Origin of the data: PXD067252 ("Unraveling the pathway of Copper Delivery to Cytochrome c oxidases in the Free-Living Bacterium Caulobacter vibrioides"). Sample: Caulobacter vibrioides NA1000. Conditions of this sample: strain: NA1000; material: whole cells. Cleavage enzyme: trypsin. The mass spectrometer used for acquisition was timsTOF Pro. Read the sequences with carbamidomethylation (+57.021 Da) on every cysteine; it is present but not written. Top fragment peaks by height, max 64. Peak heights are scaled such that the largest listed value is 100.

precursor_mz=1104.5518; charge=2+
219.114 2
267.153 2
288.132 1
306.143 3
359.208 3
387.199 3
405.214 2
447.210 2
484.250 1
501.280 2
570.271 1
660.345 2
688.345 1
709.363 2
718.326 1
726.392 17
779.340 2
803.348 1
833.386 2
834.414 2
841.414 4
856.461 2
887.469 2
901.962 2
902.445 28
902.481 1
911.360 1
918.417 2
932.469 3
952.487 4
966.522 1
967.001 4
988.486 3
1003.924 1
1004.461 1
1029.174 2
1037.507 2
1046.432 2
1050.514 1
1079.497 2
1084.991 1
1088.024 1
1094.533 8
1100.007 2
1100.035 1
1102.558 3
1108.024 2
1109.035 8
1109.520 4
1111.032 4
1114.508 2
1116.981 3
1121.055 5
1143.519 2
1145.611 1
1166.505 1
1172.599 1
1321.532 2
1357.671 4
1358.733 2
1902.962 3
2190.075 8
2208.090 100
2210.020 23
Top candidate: FASVPWYGQAFIDPQGPTAR - probable, 90%
Modified residues: none; Formula: C104H146N26O28; Calculated monoisotopic mass: 2207.0800 Da; Precursor error: +4.1 ppm; Bond coverage: 9 of 19; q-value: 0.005; From protein: DUF1353 domain-containing protein (CCNA_00218, A0A0H3C324); Residues: 91-110; Specificity: one end was not made by the enzyme
Fragment matches:
ion	m/z
b2	219.114
b3-H2O	288.132
b3	306.143
b4-H2O	387.199
b4	405.214
b5-H2O	484.250
y5	501.280
b6	688.345
y7-NH3	709.363
y7	726.392
b7-H2O	833.386
y8	841.414
y16++	902.445
y11	1172.599
y13	1357.671
y17	1902.962
p	2208.090